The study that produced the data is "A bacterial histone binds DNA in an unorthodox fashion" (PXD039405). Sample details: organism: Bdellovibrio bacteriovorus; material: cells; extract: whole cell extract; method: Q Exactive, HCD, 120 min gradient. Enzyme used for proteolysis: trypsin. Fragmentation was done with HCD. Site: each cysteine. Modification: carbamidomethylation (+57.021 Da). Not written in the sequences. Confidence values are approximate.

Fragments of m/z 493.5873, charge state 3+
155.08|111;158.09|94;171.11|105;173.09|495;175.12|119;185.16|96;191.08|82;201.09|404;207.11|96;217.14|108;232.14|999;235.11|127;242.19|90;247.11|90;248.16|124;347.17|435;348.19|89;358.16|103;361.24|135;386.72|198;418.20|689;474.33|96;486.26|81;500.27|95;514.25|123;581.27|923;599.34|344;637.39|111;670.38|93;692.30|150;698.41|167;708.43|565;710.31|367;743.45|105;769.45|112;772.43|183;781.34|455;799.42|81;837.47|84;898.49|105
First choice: LKEEVVAEYADGR, probability 99%
Calculated mass: 1477.7413 Da | Matched intensity: 73% | Bonds covered: 10 of 12 | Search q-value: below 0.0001 | Observed mass: 1477.740 Da
Ions assigned:
y(1)-NH3	158.09
int VA	171.11
int AE-CO	173.09
y(1)	175.12
int AE	201.09
int YA-CO	207.11
y(2)	232.14
int YA	235.11
b(2)	242.19
y(3)	347.17
int EEV	358.16
y(4)	418.20
int KEEV	486.26
b(4)	500.27
y(5)	581.27
b(5)	599.34
y(6)-H2O	692.30
b(6)	698.41
y(6)	710.31
b(7)	769.45
y(7)	781.34
b(8)	898.49